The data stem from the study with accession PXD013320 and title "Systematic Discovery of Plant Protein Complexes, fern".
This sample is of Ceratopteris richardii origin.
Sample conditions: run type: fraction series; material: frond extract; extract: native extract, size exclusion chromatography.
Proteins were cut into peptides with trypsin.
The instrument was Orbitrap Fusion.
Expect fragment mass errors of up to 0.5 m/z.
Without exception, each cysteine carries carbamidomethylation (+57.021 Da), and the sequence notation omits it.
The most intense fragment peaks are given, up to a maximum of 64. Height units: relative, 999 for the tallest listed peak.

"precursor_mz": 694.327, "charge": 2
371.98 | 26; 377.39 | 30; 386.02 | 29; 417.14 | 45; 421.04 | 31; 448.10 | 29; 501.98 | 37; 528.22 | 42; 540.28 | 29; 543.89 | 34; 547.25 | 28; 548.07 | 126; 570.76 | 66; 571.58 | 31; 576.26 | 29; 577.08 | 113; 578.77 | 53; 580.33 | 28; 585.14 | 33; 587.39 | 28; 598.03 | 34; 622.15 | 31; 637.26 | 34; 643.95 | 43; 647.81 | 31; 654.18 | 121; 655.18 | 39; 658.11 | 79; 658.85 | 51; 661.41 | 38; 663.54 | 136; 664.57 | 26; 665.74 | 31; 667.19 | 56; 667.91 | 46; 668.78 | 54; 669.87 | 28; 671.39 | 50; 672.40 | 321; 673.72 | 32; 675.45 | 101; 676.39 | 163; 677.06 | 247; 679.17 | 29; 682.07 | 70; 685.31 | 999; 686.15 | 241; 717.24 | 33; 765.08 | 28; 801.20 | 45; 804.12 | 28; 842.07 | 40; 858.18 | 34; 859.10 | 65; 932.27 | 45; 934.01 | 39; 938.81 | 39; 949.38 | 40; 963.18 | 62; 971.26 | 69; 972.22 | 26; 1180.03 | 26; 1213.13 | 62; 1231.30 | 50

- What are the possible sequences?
  QVEVMM[Oxidation]NGPGPGR
P(correct): 0.95
Other possibilities: QVEVM[Oxidation]MNGPGPGR [0.05]
The site of the modification is ambiguous.

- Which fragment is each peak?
  386.02: y4
540.28: y6
637.26: y7-NH3
654.18: y7
655.18: y7 iso1
685.31: parent-H2O++
717.24: b6-NH3
801.20: y8
932.27: y9

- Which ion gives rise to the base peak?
  For m/z 685.31, the assignment is parent-H2O++: the whole peptide after loss of water.